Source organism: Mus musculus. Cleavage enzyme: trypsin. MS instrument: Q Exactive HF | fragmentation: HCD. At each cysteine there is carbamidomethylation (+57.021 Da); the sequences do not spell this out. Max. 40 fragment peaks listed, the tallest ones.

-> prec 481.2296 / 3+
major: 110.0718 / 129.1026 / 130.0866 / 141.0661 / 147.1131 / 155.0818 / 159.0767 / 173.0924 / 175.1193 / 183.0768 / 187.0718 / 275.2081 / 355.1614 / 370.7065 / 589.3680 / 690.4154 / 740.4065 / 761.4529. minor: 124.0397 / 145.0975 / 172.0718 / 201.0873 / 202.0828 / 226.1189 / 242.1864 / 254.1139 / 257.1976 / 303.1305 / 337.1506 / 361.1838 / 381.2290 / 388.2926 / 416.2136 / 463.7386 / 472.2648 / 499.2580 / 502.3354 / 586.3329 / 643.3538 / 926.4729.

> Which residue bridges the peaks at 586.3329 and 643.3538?
gap=57.0209; residue=glycine (G); residue mass=57.0215

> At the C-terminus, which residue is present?
R = arginine.

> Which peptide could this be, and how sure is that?
GENGSAGEPGPKGER
Assignment confidence: 99%

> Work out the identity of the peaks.
159.0767  a2
175.1193  y1
187.0718  b2
355.1614  int(AGEP)
361.1838  y3
370.7065  y7++
463.7386  y9++
499.2580  y10++
586.3329  y5
643.3538  y6
740.4065  y7
926.4729  y9

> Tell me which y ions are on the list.
y1, y3, y5, y6, y7, y9 and y10.